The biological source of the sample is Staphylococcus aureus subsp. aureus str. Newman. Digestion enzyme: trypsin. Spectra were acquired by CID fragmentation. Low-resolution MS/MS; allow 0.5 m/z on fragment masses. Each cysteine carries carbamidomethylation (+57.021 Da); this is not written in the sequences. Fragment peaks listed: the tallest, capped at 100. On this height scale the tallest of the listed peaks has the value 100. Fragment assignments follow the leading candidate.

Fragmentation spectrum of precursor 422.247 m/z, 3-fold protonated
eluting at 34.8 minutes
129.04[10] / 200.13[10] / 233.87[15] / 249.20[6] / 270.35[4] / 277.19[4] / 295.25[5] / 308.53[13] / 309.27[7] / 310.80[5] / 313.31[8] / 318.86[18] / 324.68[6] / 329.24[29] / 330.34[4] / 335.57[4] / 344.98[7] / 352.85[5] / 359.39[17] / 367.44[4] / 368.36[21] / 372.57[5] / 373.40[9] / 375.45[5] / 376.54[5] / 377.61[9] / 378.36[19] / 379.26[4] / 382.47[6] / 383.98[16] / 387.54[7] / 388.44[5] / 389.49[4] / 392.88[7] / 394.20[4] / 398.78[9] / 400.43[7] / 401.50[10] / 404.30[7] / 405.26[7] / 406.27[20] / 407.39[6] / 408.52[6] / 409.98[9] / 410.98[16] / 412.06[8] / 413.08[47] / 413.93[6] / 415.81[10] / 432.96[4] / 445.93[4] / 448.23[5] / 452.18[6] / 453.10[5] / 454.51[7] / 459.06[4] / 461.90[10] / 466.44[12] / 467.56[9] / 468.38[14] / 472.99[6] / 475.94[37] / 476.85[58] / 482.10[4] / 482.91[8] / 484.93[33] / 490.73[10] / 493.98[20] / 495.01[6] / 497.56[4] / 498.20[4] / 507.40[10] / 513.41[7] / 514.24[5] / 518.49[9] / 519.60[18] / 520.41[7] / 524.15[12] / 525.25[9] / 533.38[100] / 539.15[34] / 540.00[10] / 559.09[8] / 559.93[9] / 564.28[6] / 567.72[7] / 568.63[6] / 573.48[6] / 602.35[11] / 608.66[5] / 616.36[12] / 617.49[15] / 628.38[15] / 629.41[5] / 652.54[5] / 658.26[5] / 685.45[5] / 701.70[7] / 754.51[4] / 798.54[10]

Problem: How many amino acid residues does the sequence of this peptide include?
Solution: The peptide is 11 residues long.

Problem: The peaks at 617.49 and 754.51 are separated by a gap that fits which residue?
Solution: The gap is 137.02, which matches histidine (H), residue mass 137.06.

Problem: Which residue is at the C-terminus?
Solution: Lysine, written K.

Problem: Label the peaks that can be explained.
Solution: 129.04 = y1-H2O+ | 200.13 = b2+ | 313.31 = b3+ | 377.61 = y6++ | 398.78 = y10+++ | 476.85 = y8++ | 533.38 = y9++ | 559.93 = b10++ | 617.49 = y5+ | 754.51 = y6+

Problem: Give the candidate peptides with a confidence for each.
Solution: AKIPTHVEIEK
How sure: 99%
Also possible: -

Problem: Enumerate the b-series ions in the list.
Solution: b2, b3 and b10.

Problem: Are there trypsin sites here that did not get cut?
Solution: 1 missed, following K2.